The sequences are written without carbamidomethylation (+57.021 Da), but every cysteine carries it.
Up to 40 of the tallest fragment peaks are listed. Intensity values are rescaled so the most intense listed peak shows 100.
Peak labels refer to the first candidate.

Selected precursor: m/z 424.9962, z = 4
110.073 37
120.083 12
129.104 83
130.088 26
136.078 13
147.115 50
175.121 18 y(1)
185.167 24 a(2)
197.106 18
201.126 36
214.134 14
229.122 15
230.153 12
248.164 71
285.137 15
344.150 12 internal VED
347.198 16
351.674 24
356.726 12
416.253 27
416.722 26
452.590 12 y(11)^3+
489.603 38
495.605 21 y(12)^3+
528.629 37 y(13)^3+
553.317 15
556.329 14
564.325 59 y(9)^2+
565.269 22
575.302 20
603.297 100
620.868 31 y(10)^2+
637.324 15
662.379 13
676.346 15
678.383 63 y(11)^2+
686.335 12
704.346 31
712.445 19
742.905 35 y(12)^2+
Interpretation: IVEDISKRPQVQER
Probability correct: 90%
Alternatives: nothing close
Calculated mass: 1695.9268 Da | Backbone bonds with an ion: 6 of 13 | Protein match: GTP cyclohydrolase 1 (folE, A0A1D2KB87) | Species: Brochothrix thermosphacta | Neutral mass: 1695.956 Da

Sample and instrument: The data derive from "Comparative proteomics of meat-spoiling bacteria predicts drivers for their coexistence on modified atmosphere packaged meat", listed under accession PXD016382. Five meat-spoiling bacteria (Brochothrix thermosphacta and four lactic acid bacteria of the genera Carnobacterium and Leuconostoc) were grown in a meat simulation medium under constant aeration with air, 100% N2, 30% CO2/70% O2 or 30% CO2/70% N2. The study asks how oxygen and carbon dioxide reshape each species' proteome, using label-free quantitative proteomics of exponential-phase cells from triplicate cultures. The sample: material: bacterial cells; medium: meat simulation medium; time: exponential growth phase. Proteolytic enzyme: trypsin. Mass spectrometer: Q Exactive HF-X. Fragmentation method: HCD.